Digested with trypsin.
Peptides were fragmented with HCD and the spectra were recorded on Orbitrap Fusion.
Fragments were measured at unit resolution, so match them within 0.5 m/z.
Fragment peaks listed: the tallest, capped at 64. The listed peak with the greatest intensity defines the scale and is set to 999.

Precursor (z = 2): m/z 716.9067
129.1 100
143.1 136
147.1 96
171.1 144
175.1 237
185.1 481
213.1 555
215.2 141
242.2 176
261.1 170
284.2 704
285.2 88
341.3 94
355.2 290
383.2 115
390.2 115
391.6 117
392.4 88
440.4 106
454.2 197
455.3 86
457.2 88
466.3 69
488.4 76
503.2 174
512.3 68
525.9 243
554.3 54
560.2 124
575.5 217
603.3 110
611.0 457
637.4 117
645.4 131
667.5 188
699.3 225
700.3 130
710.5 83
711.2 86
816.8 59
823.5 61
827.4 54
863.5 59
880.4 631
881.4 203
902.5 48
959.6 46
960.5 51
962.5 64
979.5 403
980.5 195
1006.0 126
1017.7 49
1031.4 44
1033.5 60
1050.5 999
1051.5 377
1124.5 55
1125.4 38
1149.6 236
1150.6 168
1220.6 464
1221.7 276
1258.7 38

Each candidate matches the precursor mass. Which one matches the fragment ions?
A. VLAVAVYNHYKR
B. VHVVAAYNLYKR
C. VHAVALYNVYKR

It is A, VLAVAVYNHYKR.

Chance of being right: 0.99
Fragment assignments: 175.1: y1+ | 466.3: y3+ | 603.3: y4+ | 880.4: y6+ | 979.5: y7+ | 1050.5: y8+ | 525.9: y8++ | 1149.6: y9+ | 575.5: y9++ | 1220.6: y10+ | 611.0: y10++ | 667.5: y11++ | 213.1: b2+ | 284.2: b3+ | 383.2: b4+ | 454.2: b5+ | 1258.7: b11+ | 699.3: y5-H2O+ | 863.5: y6-NH3+ | 962.5: y7-NH3+ | 1033.5: y8-NH3+ | 185.1: a2+ | 355.2: a4+ | 881.4: y6+ iso1 | 980.5: y7+ iso1 | 1051.5: y8+ iso1 | 1150.6: y9+ iso1 | 1221.7: y10+ iso1